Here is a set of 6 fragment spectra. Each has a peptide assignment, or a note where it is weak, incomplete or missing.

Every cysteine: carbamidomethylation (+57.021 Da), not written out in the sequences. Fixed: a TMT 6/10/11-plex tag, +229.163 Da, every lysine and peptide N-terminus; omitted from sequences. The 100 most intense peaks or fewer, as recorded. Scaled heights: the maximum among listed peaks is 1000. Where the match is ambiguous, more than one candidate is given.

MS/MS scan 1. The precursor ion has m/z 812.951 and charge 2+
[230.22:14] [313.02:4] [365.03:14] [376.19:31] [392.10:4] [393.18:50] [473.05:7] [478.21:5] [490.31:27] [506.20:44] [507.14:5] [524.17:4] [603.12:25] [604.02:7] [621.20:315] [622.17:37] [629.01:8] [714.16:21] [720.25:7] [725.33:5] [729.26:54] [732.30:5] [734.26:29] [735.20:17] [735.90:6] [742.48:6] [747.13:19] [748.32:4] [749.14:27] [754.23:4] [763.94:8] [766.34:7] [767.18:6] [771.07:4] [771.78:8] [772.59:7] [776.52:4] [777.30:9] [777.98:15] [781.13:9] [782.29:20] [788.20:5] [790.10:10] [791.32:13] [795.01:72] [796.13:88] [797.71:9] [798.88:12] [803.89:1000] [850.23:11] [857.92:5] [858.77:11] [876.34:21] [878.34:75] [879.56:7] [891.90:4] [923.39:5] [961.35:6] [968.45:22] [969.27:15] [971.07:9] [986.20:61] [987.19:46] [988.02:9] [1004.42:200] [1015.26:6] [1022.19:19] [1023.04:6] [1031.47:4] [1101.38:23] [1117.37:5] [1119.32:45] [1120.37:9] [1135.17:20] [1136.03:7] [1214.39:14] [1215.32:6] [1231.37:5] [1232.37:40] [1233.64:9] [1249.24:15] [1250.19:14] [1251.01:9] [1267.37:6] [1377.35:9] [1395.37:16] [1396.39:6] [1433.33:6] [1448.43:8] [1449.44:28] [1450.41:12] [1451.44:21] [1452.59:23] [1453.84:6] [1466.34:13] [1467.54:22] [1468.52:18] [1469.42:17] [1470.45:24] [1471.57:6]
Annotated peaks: no assignments
Assignment: unidentified
Measured neutral mass: 1623.887 Da

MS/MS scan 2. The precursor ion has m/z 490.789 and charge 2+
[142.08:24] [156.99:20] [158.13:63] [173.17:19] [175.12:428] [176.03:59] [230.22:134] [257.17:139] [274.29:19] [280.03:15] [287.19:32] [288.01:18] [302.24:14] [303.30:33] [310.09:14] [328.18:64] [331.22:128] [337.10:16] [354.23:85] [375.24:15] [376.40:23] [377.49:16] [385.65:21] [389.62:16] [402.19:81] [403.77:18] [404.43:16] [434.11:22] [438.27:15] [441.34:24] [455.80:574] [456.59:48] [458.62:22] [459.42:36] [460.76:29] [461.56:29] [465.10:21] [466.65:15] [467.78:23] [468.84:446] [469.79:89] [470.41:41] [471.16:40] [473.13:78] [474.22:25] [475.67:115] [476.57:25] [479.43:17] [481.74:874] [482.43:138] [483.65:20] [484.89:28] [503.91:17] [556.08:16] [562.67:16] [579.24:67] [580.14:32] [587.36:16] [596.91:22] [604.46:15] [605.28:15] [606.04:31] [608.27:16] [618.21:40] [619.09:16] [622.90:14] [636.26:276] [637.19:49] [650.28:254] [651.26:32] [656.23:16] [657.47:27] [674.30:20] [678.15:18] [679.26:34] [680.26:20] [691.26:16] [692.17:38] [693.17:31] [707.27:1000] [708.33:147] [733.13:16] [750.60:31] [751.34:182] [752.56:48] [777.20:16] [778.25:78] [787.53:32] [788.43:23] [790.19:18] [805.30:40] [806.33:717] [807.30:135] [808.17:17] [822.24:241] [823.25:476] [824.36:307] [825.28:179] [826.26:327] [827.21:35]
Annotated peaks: no assignments
Assignment: no confident match
Measured neutral mass: 979.563 Da

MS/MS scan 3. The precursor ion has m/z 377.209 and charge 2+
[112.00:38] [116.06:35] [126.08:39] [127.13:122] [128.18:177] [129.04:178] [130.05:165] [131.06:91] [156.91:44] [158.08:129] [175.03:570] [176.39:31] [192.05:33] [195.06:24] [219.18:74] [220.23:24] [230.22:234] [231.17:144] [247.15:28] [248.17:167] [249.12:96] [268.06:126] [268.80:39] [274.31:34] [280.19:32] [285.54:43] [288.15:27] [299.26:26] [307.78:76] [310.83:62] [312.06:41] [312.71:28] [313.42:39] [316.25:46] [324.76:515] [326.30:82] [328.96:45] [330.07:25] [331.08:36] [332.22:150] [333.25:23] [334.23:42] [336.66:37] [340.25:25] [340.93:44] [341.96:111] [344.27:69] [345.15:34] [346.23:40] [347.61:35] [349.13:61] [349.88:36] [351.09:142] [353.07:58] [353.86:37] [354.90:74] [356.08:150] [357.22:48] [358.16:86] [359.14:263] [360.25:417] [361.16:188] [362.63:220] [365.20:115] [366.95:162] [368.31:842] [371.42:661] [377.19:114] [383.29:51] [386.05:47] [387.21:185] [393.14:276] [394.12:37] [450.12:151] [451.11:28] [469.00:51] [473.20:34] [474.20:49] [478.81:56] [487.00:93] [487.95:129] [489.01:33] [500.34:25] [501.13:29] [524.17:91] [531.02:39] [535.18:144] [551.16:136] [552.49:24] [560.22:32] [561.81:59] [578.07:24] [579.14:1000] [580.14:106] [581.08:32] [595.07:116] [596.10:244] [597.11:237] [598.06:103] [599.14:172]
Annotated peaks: no assignments
Assignment: none found
Measured neutral mass: 752.403 Da

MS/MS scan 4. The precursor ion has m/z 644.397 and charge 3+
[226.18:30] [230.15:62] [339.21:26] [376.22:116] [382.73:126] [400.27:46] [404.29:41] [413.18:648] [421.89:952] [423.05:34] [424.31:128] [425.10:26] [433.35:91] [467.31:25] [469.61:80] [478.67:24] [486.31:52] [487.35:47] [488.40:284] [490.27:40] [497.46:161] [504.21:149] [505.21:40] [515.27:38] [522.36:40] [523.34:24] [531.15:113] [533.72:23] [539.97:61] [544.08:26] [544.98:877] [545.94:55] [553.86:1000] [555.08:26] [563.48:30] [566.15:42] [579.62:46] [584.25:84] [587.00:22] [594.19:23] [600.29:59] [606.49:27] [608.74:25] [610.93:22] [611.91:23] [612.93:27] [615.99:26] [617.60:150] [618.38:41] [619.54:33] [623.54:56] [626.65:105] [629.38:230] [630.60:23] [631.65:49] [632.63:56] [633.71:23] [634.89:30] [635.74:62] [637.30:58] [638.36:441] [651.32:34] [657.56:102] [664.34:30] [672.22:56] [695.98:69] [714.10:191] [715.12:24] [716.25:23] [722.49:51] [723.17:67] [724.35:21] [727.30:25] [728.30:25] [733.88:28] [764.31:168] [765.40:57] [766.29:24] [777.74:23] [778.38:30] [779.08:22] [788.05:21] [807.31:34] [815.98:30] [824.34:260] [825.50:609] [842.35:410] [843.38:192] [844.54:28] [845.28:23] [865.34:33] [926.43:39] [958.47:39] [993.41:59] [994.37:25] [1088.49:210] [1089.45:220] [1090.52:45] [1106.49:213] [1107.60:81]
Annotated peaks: no assignments
Assignment: not identified
Measured neutral mass: 1930.169 Da

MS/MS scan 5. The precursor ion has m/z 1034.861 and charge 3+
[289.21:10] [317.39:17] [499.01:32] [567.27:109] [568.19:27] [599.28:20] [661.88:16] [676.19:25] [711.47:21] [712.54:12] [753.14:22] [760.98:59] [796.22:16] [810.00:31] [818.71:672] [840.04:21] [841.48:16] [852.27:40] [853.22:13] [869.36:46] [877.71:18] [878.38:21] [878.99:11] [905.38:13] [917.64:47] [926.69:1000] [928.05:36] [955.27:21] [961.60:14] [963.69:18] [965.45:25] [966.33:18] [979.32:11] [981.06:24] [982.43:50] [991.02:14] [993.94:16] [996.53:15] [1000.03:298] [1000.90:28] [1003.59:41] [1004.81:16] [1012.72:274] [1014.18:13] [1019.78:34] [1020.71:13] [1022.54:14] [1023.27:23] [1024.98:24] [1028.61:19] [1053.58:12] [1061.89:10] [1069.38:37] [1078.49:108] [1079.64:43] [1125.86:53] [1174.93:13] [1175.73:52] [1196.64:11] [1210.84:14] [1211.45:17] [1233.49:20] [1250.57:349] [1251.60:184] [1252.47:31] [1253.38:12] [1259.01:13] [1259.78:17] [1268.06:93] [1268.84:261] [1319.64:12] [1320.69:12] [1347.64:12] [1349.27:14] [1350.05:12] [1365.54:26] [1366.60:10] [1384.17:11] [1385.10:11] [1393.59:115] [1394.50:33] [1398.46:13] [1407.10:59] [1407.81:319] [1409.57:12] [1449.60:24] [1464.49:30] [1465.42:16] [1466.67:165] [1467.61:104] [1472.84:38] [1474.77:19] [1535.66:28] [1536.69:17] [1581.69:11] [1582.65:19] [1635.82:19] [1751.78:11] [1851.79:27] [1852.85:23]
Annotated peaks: no assignments
Assignment: unidentified
Measured neutral mass: 3101.561 Da

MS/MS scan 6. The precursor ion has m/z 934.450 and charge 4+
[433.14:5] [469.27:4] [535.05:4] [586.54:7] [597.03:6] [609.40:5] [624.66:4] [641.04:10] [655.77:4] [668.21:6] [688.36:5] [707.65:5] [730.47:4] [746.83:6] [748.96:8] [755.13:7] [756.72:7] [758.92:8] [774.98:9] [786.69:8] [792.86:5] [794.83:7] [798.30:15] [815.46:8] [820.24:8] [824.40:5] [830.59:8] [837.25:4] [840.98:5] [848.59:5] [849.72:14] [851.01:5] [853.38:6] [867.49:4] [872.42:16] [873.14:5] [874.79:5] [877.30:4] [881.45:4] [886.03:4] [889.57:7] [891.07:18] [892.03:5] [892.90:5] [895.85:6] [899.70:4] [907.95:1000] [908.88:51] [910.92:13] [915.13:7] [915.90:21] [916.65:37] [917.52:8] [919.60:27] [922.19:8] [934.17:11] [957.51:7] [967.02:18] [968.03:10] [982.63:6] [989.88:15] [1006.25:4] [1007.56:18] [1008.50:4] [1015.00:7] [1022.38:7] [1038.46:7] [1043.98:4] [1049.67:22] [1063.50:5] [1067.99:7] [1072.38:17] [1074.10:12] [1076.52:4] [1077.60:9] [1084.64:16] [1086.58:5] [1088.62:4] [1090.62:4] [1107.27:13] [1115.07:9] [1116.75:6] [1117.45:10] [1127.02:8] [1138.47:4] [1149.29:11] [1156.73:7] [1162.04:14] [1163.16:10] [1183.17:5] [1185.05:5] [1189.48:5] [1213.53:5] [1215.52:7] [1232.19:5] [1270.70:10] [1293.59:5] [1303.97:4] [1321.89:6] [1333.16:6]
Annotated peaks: no assignments
Assignment: unidentified
Measured neutral mass: 3733.771 Da

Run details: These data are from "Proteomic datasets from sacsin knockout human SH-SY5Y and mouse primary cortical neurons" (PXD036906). Taxon: Mus musculus. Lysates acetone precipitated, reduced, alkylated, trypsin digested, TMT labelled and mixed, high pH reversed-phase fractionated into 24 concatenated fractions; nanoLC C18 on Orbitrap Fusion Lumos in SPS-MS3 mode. Proteins were subjected to digestion with trypsin. The data were collected using CID fragmentation. Fragments were measured at unit resolution, so match them within 0.5 m/z.